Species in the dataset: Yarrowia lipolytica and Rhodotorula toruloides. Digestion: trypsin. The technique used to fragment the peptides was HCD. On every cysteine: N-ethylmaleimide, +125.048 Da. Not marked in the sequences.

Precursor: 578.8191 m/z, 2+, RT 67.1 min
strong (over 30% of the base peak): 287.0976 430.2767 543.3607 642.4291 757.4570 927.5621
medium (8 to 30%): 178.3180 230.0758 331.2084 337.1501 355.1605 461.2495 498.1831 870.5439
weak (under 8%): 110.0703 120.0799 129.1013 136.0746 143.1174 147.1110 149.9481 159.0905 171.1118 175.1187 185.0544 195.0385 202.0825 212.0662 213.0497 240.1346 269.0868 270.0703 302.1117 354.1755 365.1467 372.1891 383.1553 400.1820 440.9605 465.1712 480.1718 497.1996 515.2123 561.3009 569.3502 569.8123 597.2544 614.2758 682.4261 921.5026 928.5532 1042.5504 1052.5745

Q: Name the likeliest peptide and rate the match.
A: DNGLN(deam)VIVGVR
Confidence: 99%

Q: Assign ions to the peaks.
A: 143.12 int(GL-CO), 171.11 int(GL), 175.12 y1, 202.08 a2, 212.07 b2-H2O, 213.05 b2-NH3, 230.08 b2, 269.09 b3-H2O, 270.07 b3-NH3, 287.10 b3, 331.21 y3, 372.19 a4, 383.16 b4-NH3, 400.18 b4, 430.28 y4, 497.20 b5-H2O, 498.18 b5-NH3, 515.21 b5, 543.36 y5, 569.81 precursor-H2O 2+, 597.25 b6-NH3, 614.28 b6, 642.43 y6, 757.46 y7, 870.54 y8, 927.56 y9

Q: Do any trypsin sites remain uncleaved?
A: Zero.

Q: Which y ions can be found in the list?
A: y1, y3, y4, y5, y6, y7, y8 and y9.

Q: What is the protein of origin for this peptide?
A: Ketol-acid reductoisomerase, mitochondrial (Rt10032_c06g2685, A0A511KE64, Rhodotorula toruloides), residues 94 to 104; number of other genes with the same peptide: 2.